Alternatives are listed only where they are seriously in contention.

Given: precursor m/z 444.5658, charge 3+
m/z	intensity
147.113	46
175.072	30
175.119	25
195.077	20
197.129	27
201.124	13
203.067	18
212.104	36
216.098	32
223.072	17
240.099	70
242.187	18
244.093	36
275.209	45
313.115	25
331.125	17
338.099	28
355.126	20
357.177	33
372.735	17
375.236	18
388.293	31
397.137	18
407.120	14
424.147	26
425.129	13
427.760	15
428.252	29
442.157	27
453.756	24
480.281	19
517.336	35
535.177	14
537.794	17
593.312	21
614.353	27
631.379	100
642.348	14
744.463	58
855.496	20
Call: EQDSQINELKK (secure)
Mods: none
Formula: C55H94N16O22
Theoretical neutral mass: 1330.6729 Da
Mass error: +2.0 ppm
Share of listed intensity explained: 72%
Bonds covered: 8 of 10
Organism: Danio rerio
Neutral mass: 1330.676 Da
Order taken from the database: E1-Q2, S4-Q5
What each peak is: y1 = 147.113 | y2 = 275.209 | y3 = 388.293 | y4 = 517.336 | y5 = 631.379 | y6 = 744.463 | y6(2+) = 372.735 | y8(2+) = 480.281 | y9(2+) = 537.794 | y5-NH3 = 614.353 | y7-NH3 = 855.496 | y7-H2O(2+) = 427.760 | y7-NH3(2+) = 428.252 | y10-NH3(2+) = 593.312 | b2-H2O = 240.099 | b3-H2O = 355.126 | b4-H2O = 442.157 | int. DS-CO = 175.072 | int. DS = 203.067 | int. SQ = 216.098 | int. LK = 242.187 | int. QD = 244.093 | int. QDS-H2O = 313.115 | int. QDS = 331.125 | int. INE = 357.177

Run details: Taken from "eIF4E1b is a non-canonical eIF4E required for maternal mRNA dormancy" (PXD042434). Source species: Danio rerio. The protein sample was treated with trypsin for digestion. Note that fragmentation was by HCD.